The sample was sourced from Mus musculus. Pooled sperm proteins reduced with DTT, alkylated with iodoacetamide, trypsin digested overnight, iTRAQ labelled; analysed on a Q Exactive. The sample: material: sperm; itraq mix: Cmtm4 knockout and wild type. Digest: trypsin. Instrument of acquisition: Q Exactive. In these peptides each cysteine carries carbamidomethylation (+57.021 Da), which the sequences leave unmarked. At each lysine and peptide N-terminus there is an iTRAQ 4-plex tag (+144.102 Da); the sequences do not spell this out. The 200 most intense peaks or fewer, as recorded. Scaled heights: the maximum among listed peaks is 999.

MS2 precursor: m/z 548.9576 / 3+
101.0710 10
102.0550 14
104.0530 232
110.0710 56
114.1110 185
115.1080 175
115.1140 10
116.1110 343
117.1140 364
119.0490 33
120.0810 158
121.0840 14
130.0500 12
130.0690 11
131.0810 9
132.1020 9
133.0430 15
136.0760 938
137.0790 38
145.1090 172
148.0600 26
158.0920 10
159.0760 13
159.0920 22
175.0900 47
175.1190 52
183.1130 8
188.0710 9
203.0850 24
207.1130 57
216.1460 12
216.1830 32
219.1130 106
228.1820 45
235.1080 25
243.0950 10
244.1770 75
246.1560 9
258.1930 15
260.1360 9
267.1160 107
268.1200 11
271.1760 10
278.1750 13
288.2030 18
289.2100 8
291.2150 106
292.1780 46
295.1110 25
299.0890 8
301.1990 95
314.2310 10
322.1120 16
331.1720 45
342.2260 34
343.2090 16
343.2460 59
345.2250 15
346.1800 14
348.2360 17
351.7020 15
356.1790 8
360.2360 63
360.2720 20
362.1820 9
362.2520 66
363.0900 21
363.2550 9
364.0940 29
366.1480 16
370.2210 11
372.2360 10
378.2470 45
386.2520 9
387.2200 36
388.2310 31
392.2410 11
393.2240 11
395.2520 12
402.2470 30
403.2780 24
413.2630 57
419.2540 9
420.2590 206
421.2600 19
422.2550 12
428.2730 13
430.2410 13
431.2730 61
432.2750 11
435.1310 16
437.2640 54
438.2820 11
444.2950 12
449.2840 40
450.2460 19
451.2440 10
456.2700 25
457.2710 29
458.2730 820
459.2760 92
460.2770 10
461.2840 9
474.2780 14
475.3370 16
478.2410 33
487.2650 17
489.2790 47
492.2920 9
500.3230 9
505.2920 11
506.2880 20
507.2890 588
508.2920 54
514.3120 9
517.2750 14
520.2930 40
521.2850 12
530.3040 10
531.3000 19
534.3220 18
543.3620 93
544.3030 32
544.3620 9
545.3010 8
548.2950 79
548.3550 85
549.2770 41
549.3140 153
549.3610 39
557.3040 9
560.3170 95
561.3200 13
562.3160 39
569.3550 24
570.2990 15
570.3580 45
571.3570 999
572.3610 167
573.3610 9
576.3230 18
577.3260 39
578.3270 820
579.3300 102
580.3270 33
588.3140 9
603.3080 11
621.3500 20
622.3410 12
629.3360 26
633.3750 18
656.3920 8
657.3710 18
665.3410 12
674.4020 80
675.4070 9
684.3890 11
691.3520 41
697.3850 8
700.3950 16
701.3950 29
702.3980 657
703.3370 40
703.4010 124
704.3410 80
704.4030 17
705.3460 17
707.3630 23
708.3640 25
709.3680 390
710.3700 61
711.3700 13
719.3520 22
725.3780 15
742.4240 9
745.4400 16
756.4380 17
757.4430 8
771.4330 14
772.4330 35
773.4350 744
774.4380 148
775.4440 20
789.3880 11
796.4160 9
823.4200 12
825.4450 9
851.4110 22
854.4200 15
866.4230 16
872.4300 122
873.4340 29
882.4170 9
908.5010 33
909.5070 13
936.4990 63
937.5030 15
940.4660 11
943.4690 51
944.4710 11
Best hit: VVDLMAYMASKE 99%
Modifications: only the fixed ones; Elemental formula: C67[13C]6H121N15[15N]2O21S2; Theoretical neutral mass: 1643.8506 Da; Cleavages seen: 11 of 11; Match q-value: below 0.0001; Observed mass: 1643.851 Da
Explained peaks: 571.3570 b4+ | 136.0760 immonium Y | 458.2730 b3+ | 578.3270 y4+ | 773.4350 b6+ | 702.3980 b5+ | 507.2890 y3+ | 709.3680 y5+ | 117.1140 reporter ion | 116.1110 reporter ion | 104.0530 immonium M | 420.2590 y2+ | 114.1110 reporter ion | 115.1080 reporter ion | 145.1090 whole tag | 572.3610 b4+ isotope | 774.4380 b6+ isotope | 703.4010 b5+ isotope | 872.4300 y6+ | 267.1160 internal YM-CO | 579.3300 y4+ isotope | 560.3170 y4-H2O+ | 543.3620 a4+ | 459.2760 b3+ isotope | 674.4020 a5+ | 244.1770 b1+ | 360.2360 internal SK | 936.4990 b7+ | 431.2730 internal ASK | 710.3700 y5+ isotope | 343.2460 b2+ | 207.1130 internal AY-CO | 413.2630 internal ASK-H2O | 508.2920 y3+ isotope | 943.4690 y7+ | 489.2790 y3-H2O+ | 175.0900 internal MA-CO | 691.3520 y5-H2O+ | 562.3160 internal MASK | 137.0790 immonium Y isotope | 342.2260 internal SK-H2O | 908.5010 a7+ | 216.1830 a1+ | 402.2470 y2-H2O+ | 873.4340 y6+ isotope | 148.0600 y1+ | 235.1080 internal AY | 295.1110 internal YM | 203.0850 internal MA | 775.4440 b6+ 2nd isotope | 421.2600 y2+ isotope | 704.4030 b5+ 2nd isotope | 366.1480 internal MAY | 745.4400 a6+ | 937.5030 b7+ isotope | 854.4200 y6-H2O+ | 102.0550 immonium E | 346.1800 y5-H2O++ | 909.5070 a7+ isotope | 159.0760 internal AS | 561.3200 y4-H2O+ isotope | 711.3700 y5+ 2nd isotope | 130.0500 y1-H2O+ | 684.3890 b5-H2O+ | 944.4710 y7+ isotope | 268.1200 internal YM-CO isotope | 432.2750 internal ASK isotope | 460.2770 b3+ 2nd isotope | 115.1140 reporter ion | 675.4070 a5+ isotope | 544.3620 a4+ isotope | 131.0810 internal AS-CO | 573.3610 b4+ 2nd isotope